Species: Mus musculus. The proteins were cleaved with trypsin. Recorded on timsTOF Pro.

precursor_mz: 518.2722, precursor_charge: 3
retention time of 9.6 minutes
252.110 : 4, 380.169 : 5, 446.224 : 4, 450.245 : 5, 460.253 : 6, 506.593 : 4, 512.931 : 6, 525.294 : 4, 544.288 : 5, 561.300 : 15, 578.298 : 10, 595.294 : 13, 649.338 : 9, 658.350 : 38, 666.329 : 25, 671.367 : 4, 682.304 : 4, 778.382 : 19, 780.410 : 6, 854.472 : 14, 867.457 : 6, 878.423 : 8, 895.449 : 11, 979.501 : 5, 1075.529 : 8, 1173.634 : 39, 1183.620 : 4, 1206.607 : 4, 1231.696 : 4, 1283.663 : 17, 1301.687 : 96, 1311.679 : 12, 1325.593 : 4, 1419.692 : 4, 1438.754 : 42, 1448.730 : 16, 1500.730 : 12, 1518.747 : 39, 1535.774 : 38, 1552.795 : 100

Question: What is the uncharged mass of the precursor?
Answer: The m/z less the proton mass (1.00728), all multiplied by 3, is 1551.795 Da.

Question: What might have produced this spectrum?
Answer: NHQYRPVPTLGDR - near certain

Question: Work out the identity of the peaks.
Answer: 460.253 is y4; 561.300 is y5; 658.350 is y6; 854.472 is y8; 1173.634 is y10; 1301.687 is y11; 1438.754 is y12; 252.110 is b2; 380.169 is b3; 895.449 is b7; 1283.663 is y11-H2O; 682.304 is b5-NH3; 778.382 is b6-H2O; 878.423 is b7-NH3; 1075.529 is b9-H2O; 867.457 is a7; 1552.795 is prec

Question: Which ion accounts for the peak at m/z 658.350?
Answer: Peak at m/z 658.350, assigned y6: the last 6 residues (PTLGDR), charge 1+.